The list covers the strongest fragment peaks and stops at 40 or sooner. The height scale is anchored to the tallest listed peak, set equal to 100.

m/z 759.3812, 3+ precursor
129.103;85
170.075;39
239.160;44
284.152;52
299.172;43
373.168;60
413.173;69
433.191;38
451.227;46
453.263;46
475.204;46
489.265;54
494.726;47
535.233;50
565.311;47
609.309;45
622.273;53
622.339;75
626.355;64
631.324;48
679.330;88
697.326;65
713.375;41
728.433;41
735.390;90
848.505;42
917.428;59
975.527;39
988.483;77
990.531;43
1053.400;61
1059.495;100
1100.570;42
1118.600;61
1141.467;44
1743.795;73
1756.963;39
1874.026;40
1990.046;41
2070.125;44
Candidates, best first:
  NPDEAVAYGAAVQAAILSGDKSE - good
PTMs: none | Precursor mass error: +11.0 ppm | Explained intensity: 44% | Backbone bonds with an ion: 10 of 22 | Protein match: Heat shock cognate 71 kDa protein (HSPA8, P11142) | Order taken from the database: N1-D3, E4-A7, Y8-G9, A14-I16, G19-E23
Fragment matches:
129.103;85 (unassigned)
170.075;39 (unassigned)
239.160;44 (unassigned)
284.152;52 (unassigned)
299.172;43 (internal AVQ)
373.168;60 (unassigned)
413.173;69 (internal PDEA)
433.191;38 (unassigned)
451.227;46 (y9-H2O++)
453.263;46 (unassigned)
475.204;46 (unassigned)
489.265;54 (unassigned)
494.726;47 (unassigned)
535.233;50 (y5)
565.311;47 (unassigned)
609.309;45 (y12++)
622.273;53 (y6)
622.339;75 (unassigned)
626.355;64 (unassigned)
631.324;48 (unassigned)
679.330;88 (b7-H2O)
697.326;65 (b7)
713.375;41 (unassigned)
728.433;41 (unassigned)
735.390;90 (y7)
848.505;42 (unassigned)
917.428;59 (b9)
975.527;39 (y20++)
988.483;77 (b10)
990.531;43 (y10)
1053.400;61 (unassigned)
1059.495;100 (b11)
1100.570;42 (y11-H2O)
1118.600;61 (y11)
1141.467;44 (unassigned)
1743.795;73 (unassigned)
1756.963;39 (unassigned)
1874.026;40 (unassigned)
1990.046;41 (unassigned)
2070.125;44 (unassigned)

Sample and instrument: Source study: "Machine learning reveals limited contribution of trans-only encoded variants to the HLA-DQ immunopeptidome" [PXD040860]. Organism(s): Homo sapiens. Sample details: run type: fraction series; strain: IHW09043; material: HLA-homozygous B lymphoblastoid cells; medium: RPMI with 15% fetal bovine serum and sodium pyruvate; extract: HLA-DQ-bound peptides (SPVL3 antibody affinity eluate); fraction: RP-HPLC fraction 25. The peptides were analyzed without enzymatic digestion. Data were collected on TripleTOF 5600.